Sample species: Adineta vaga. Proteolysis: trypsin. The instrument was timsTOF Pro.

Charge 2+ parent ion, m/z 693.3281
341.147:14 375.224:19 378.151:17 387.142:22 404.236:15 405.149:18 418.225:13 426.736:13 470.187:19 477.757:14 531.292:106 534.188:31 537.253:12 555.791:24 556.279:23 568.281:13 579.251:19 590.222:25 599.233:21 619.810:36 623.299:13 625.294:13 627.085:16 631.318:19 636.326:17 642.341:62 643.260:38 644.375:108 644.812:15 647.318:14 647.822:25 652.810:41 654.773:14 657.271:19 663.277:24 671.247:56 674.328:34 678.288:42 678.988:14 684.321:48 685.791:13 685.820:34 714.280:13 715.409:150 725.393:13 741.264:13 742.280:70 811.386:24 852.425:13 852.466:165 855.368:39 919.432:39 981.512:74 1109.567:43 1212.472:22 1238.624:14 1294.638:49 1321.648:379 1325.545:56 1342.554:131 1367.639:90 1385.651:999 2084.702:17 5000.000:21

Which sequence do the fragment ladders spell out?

Precursor: m/z 693.3281; charge: 2+; neutral mass: 1384.642 Da.

Reading from the C-terminal end, the y series starts at water plus a proton (19.018):
y ion 531.292: +512.274 = a gap that this step does not resolve
y ion 644.375: +113.083 = L/I
y ion 715.409: +71.034 = A
y ion 852.466: +137.057 = H
y ion 981.512: +129.046 = E
y ion 1109.567: +128.055 = Q
y ion 1238.624: +129.057 = E
Taking the last y ion from MH+ leaves 147.02 = M(+15.99)

b series, N-terminal residue first, counted from a proton (1.007):
b ion 405.149: +404.142 = a gap that this step does not resolve
b ion 534.188: +129.039 = E
b ion 671.247: +137.059 = H
b ion 742.280: +71.033 = A
b ion 855.368: +113.088 = L/I
Whole peptide (MH+, less water) minus the last b ion: 512.27 = a gap that this step does not resolve

These singly charged ions give only part of the sequence: M[Oxidation]EQEHAL[512.274]. Mass does not tell L from I, so L stands for either.

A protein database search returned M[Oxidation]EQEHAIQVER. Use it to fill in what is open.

QVER weighs 512.271, for the gap of 512.274.
The whole peptide comes to 1384.641 Da, against 1384.642 measured.

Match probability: 0.99
Peaks accounted for: 531.292 [y4], 644.375 [y5], 715.409 [y6], 852.466 [y7], 426.736 [y7^2+], 981.512 [y8], 1109.567 [y9], 1238.624 [y10], 619.810 [y10^2+], 405.149 [b3], 534.188 [b4], 671.247 [b5], 742.280 [b6], 855.368 [b7], 418.225 [y7-17^2+], 341.147 [b3-64], 470.187 [b4-64], 678.288 [b6-64], 919.432 [b8-64], 684.321 [precursor-18^2+], 1385.651 [precursor]